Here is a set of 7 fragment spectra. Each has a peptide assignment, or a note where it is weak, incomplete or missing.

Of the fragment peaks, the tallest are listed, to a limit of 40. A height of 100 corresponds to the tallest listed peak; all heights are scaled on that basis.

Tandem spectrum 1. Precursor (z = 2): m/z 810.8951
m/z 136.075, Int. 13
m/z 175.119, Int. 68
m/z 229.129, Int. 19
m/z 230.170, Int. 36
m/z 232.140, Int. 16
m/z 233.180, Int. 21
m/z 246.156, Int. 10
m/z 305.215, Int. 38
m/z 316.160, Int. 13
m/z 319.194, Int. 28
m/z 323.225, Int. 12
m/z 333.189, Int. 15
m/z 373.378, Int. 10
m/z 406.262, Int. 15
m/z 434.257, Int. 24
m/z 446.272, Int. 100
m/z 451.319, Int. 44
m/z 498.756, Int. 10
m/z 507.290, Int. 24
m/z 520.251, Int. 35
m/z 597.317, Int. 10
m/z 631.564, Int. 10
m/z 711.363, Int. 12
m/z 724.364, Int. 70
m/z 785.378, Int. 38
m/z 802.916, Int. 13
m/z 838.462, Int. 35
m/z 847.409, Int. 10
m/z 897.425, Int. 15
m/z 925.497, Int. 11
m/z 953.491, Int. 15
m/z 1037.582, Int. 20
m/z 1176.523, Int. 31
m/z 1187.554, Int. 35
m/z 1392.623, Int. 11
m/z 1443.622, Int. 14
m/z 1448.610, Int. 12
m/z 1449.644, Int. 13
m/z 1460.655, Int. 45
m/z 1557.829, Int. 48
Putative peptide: [+304.2071]-EYNADYDLSAR, probability 0.99
Theoretical neutral mass: 1619.7752 Da
Error: +0.3 ppm
Protein's organism: Mus musculus
Assignments: y1 at 175.119, y2 at 246.156, y3 at 333.189, y4 at 446.272, y6 at 724.364, b1 at 434.257, b2 at 597.317, b3 at 711.363, b5 at 897.425, y2-NH3 at 229.129, y3-NH3 at 316.160, a1 at 406.262, immonium Y at 136.075, whole tag at 305.215

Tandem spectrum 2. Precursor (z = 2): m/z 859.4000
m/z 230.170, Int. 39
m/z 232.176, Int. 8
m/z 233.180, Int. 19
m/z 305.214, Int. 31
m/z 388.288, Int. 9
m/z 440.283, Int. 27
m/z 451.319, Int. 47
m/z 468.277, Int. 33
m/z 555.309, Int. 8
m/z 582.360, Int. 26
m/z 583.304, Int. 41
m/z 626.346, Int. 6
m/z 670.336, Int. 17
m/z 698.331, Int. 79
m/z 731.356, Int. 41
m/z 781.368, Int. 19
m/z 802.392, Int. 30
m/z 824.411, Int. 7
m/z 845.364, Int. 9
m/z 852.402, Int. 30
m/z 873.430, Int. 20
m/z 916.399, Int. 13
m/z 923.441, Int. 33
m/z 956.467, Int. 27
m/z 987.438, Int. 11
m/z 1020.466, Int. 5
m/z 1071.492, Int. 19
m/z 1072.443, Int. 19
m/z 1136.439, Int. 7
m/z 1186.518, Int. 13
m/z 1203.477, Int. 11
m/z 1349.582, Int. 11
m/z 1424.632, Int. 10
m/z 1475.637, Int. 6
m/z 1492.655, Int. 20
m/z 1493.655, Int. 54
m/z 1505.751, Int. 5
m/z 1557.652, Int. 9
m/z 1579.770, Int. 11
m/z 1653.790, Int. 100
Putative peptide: [+304.2071]-YDDM[+15.9949]AAC[+45.9877]MK[+304.2071], probability 0.90
Assignments: y1 at 451.319, y2 at 582.360, y3 at 731.356, y4 at 802.392, y5 at 873.430, y6 at 1020.466, b1 at 468.277, b2 at 583.304, b3 at 698.331, b4 at 845.364, b5 at 916.399, b6 at 987.438, b7 at 1136.439, y6-CH4SO at 956.467, y7-CH4SO at 1071.492, y8-CH4SO at 1186.518, b4-CH4SO at 781.368, b5-CH4SO at 852.402, b6-CH4SO at 923.441, b7-CH4SO at 1072.443, b8-CH4SO at 1203.477, a1 at 440.283, a2 at 555.309, a3 at 670.336, whole tag at 305.214

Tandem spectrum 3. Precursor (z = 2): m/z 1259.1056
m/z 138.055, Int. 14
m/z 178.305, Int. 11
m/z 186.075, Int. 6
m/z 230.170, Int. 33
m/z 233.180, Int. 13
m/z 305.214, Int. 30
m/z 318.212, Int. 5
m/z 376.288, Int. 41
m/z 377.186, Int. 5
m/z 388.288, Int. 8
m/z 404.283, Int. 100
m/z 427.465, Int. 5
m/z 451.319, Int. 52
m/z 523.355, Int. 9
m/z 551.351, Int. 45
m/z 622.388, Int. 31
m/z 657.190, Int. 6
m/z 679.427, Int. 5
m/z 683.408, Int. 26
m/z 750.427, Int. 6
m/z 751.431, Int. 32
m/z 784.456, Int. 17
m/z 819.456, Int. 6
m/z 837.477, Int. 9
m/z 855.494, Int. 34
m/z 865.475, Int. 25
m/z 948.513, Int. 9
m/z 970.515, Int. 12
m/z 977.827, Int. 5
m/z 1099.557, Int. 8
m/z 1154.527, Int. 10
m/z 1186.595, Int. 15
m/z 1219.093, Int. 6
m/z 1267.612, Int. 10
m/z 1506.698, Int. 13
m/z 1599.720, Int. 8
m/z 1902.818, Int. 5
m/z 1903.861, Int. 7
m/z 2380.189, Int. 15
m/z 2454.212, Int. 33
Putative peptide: [+304.2071]-VFAENM[+15.9949]C[+45.9877]GLSEDATMTK[+304.2071], probability 0.90
Protein's organism: Mus musculus
Assignments: y1 at 451.319, y3 at 683.408, y4 at 784.456, y5 at 855.494, y6 at 970.515, y7 at 1099.557, y8 at 1186.595, b1 at 404.283, b2 at 551.351, b3 at 622.388, b4 at 751.431, b5 at 865.475, y5-H2O at 837.477, b6-CH4SO at 948.513, b8-CH4SO at 1154.527, b9-CH4SO at 1267.612, a1 at 376.288, a2 at 523.355, whole tag at 305.214

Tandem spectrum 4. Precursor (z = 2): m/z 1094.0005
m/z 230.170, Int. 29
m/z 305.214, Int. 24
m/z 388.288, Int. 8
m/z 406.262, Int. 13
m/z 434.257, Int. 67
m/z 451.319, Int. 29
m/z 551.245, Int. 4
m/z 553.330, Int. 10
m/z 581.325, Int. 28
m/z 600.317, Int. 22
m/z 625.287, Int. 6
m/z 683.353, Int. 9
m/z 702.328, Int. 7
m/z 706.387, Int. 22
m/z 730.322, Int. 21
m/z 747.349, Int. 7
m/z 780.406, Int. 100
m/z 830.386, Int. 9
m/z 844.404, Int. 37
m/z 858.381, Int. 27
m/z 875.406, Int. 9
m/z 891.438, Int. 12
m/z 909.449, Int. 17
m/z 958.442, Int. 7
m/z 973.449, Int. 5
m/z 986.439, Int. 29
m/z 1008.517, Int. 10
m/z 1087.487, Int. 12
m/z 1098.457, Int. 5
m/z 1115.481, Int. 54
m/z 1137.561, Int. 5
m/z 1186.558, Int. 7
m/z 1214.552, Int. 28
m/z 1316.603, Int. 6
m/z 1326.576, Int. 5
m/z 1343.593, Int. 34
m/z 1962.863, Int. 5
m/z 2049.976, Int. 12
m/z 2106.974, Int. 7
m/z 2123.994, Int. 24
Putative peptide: [+304.2071]-EFC[+45.9877]QQEVEPM[+15.9949]C[+45.9877]K[+304.2071], probability 0.90
Protein's organism: Mus musculus
Assignments: y1 at 451.319, y2 at 600.317, y3 at 747.349, y4 at 844.404, y5 at 973.449, b1 at 434.257, b2 at 581.325, b3 at 730.322, b4 at 858.381, b5 at 986.439, b6 at 1115.481, b7 at 1214.552, b8 at 1343.593, y3-CH4SO at 683.353, y4-CH4SO at 780.406, y5-CH4SO at 909.449, y6-CH4SO at 1008.517, y7-CH4SO at 1137.561, b6-NH3 at 1098.457, b8-NH3 at 1326.576, a1 at 406.262, a2 at 553.330, a3 at 702.328, a4 at 830.386, a5 at 958.442, a6 at 1087.487, a7 at 1186.558, whole tag at 305.214

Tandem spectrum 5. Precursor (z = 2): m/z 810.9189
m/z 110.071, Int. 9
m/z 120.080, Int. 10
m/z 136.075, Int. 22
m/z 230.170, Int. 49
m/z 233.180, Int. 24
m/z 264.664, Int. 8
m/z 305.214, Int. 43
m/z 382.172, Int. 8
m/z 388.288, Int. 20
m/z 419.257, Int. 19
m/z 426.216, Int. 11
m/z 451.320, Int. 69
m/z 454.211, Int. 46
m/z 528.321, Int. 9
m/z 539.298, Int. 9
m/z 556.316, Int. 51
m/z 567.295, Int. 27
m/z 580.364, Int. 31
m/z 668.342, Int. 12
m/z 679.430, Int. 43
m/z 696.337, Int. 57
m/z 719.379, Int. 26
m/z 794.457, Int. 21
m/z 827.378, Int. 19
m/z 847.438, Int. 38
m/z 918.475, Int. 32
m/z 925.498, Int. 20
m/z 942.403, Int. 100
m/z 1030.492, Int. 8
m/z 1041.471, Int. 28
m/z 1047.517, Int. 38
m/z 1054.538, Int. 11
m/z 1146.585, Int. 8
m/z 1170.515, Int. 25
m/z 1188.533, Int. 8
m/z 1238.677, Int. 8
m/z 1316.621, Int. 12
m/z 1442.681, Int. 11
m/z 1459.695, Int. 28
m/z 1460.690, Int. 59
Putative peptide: [+304.2071]-C[+45.9877]LEMDVEK[+304.2071], probability 0.90
Assignments: y1 at 451.320, y2 at 580.364, y3 at 679.430, y4 at 794.457, y5 at 925.498, y6 at 1054.538, b1 at 454.211, b2 at 567.295, b3 at 696.337, b4 at 827.378, b5 at 942.403, b6 at 1041.471, b7 at 1170.515, a1 at 426.216, a2 at 539.298, a3 at 668.342, whole tag at 305.214

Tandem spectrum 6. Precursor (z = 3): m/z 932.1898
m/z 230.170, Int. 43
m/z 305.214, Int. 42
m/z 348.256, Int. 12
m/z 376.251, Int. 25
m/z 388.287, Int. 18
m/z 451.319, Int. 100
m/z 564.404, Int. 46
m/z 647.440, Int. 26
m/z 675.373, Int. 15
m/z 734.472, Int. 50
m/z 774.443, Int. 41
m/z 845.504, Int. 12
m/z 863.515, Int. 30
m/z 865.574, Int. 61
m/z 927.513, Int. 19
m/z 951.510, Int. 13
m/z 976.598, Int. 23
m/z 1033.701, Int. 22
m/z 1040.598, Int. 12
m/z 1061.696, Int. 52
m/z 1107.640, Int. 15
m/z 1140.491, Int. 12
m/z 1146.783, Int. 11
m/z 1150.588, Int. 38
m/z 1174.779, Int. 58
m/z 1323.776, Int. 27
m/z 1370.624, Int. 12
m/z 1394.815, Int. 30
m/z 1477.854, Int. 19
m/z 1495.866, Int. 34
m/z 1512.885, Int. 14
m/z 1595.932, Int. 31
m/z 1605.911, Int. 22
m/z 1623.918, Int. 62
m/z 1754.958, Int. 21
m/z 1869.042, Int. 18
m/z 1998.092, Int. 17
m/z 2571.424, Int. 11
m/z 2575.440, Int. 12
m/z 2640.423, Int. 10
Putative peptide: [+304.2071]-AGK[+304.2071]PVIC[+45.9877]ATQMLESM[+15.9949]IK[+304.2071], probability 0.90
Protein's organism: Mus musculus
Assignments: y1 at 451.319, y2 at 564.404, y5 at 927.513, y6 at 1040.598, b1 at 376.251, b3 at 865.574, b5 at 1061.696, b6 at 1174.779, b7 at 1323.776, b8 at 1394.815, b9 at 1495.866, b10 at 1623.918, b11 at 1754.958, y3-CH4SO at 647.440, y4-CH4SO at 734.472, y5-CH4SO at 863.515, y6-CH4SO at 976.598, y7-CH4SO at 1107.640, b9-H2O at 1477.854, b10-H2O at 1605.911, a1 at 348.256, a5 at 1033.701, a6 at 1146.783, a10 at 1595.932, whole tag at 305.214

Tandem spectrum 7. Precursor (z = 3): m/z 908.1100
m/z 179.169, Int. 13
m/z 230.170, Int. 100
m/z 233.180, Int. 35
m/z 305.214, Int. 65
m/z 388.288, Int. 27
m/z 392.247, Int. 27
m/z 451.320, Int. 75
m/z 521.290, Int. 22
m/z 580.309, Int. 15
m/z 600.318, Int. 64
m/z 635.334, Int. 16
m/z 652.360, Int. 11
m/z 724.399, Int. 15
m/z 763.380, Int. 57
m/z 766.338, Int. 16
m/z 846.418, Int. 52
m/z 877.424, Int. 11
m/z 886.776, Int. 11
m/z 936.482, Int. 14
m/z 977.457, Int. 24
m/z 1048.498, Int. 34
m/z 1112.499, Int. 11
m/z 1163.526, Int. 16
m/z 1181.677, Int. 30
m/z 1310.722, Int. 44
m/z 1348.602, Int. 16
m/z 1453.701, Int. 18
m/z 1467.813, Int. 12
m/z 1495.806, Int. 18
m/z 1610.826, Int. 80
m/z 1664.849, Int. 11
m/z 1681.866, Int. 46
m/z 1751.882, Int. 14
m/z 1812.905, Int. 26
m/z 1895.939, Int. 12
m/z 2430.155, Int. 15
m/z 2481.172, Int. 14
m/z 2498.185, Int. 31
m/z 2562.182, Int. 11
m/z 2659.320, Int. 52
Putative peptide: [+304.2071]-SENK[+304.2071]NEGQDAMM[+15.9949]YC[+45.9877]K[+304.2071], probability 0.80; alternatively [+304.2071]-SENK[+304.2071]NEGQDAM[+15.9949]MYC[+45.9877]K[+304.2071], probability 0.10
Protein's organism: Mus musculus
Assignments (best match): y1 at 451.320, y2 at 600.318, y3 at 763.380, y6 at 1112.499, b1 at 392.247, b2 at 521.290, b3 at 635.334, b5 at 1181.677, b6 at 1310.722, b8 at 1495.806, b9 at 1610.826, b10 at 1681.866, b11 at 1812.905, y4-CH4SO at 846.418, y5-CH4SO at 977.457, y6-CH4SO at 1048.498, y7-CH4SO at 1163.526, y9-CH4SO at 1348.602, b10-NH3 at 1664.849, b12-CH4SO at 1895.939, a8 at 1467.813, precursor-CH4SO 3+ at 886.776, whole tag at 305.214

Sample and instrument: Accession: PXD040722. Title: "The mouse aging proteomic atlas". In terms of species, the sample is from Mus musculus. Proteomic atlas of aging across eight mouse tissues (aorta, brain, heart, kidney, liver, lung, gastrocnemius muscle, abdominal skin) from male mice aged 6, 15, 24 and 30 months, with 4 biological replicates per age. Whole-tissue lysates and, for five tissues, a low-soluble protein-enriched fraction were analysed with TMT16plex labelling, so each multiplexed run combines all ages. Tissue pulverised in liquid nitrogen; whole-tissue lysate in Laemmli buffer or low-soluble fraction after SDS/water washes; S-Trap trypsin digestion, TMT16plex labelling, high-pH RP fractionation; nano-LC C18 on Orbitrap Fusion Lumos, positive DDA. The digesting enzyme was trypsin. Data were collected on Orbitrap Fusion Lumos.